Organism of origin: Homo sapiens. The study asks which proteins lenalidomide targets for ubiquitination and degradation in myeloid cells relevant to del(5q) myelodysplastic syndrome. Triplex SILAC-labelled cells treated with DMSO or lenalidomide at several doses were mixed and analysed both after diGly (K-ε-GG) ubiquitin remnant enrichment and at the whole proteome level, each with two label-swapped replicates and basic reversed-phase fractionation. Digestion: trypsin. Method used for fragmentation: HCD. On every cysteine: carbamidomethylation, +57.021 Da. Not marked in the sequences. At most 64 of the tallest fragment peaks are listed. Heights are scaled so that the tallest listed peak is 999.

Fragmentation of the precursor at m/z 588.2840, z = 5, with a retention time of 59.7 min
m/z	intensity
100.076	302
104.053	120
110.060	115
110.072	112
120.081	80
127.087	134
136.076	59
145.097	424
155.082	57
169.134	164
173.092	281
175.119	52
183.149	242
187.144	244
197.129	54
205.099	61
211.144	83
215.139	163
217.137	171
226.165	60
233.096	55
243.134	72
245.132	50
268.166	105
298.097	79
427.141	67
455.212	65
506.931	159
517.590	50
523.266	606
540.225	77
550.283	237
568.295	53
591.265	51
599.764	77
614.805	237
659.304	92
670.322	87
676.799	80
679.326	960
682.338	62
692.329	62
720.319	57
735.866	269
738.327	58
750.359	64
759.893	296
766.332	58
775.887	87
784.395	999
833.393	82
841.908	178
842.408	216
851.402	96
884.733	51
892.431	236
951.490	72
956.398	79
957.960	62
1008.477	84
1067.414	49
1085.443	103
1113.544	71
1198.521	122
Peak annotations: y12²⁺ 784.395; y10²⁺ 679.326; y12³⁺ 523.266; a2 145.097; b2 173.092; y11²⁺ 735.866; int(TL-CO) 187.144; int(PL-CO) 183.149; y8²⁺ 550.283; y9²⁺ 614.805; y14²⁺ 892.431; y13²⁺ iso1 842.408; y13²⁺ 841.908; int(TL) 215.139; immonium M 104.053; immonium H 110.072; b3-H2O 268.166; b17³⁺ 659.304; y12-NH3²⁺ 775.887; y10-H2O²⁺ 670.322; y16²⁺ 1008.477; int(PL) 211.144; y13-NH3²⁺ 833.393; b12-H2O²⁺ 676.799; int(CH) 298.097; int(LECH) 540.225; int(LE) 243.134; y18²⁺ 1113.544; int(ECH) 427.141; int(DPIE) 455.212; y15²⁺ 957.960; int(TM-CO) 205.099; b2-H2O 155.082; int(TM) 233.096; int(TL-H2O) 197.129; y1 175.119
ID: ATLECHPLTMTDPIEEHRICVCVR [firm]
Modified residues: only the fixed ones | Elemental formula: C122H201N37O39S4 | Mass error: +2.4 ppm | Explained intensity: 72% | Protein match: Kinesin-like protein KIF2C (KIF2C, Q99661) | Protein positions: 241-264 | Protein's organism: Homo sapiens | Neutral mass: 2936.384 Da | Residues the ladder does not order: A1-T2, L3-H6, P7-L8, R18-V23